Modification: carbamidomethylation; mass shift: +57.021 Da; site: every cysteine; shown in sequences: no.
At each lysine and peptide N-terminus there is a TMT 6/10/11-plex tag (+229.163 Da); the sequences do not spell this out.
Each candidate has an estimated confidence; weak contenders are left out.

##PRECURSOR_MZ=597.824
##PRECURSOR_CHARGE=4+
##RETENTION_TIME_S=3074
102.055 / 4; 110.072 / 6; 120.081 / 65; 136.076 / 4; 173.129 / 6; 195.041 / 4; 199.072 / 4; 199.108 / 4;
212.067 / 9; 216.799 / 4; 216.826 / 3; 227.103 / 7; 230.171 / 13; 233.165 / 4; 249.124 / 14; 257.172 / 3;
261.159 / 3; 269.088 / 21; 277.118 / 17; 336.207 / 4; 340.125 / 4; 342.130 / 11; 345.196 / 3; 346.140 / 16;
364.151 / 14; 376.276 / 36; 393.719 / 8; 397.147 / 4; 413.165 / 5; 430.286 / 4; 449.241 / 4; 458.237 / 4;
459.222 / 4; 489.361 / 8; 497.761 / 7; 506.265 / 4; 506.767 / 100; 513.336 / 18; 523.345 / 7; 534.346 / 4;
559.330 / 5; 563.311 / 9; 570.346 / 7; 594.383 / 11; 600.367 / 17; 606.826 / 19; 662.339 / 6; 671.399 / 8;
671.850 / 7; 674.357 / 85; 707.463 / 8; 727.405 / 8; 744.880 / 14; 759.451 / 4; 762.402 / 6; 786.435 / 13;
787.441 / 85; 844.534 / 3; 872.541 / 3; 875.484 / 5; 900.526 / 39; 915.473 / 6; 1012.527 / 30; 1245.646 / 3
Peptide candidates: {"SLEDLIFESLPEDASHK": 0.99}
Modified residues: only the fixed ones | Chemical formula: C101[13C]8H172N22[15N]2O35 | Calculated mass: 2387.2626 Da | Backbone bonds with an ion: 14 of 16 | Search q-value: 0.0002 | Protein: Arginyl-tRNA--protein transferase 1 (Ate1, A0A8I6AL43) | Organism: Rattus norvegicus | Stretches of unproven order: S1-L2, F7-E8
Assigned peaks: 102.055 (imm E), 110.072 (imm H), 120.081 (imm F), 199.108 (internal PE-CO), 227.103 (internal PE), 230.171 (whole tag), 233.165 (internal IF-CO), 249.124 (internal FE-CO), 257.172 (y2²⁺), 261.159 (internal IF), 277.118 (internal FE), 336.207 (y4²⁺), 342.130 (internal PED), 346.140 (internal FES-H2O), 364.151 (internal FES), 376.276 (y1), 393.719 (y5²⁺), 413.165 (internal PEDA), 430.286 (b2), 458.237 (y6²⁺), 497.761 (y7-H2O²⁺), 506.767 (y7²⁺), 513.336 (y2), 559.330 (b3), 563.311 (y8²⁺), 600.367 (y3), 606.826 (y9²⁺), 662.339 (y10-H2O²⁺), 671.399 (y4), 674.357 (b4), 744.880 (y11²⁺), 786.435 (y5), 787.441 (b5), 900.526 (b6), 915.473 (y6), 1012.527 (y7)

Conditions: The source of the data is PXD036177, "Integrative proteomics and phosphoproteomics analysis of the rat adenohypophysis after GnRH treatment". Sample organism: Rattus norvegicus. Sample details: material: adenohypophysis; multiplexed conditions: negative control and GnRH (gonadorelin) treated. For digestion, trypsin was used. Fragmentation by HCD; spectra measured on Q Exactive HF.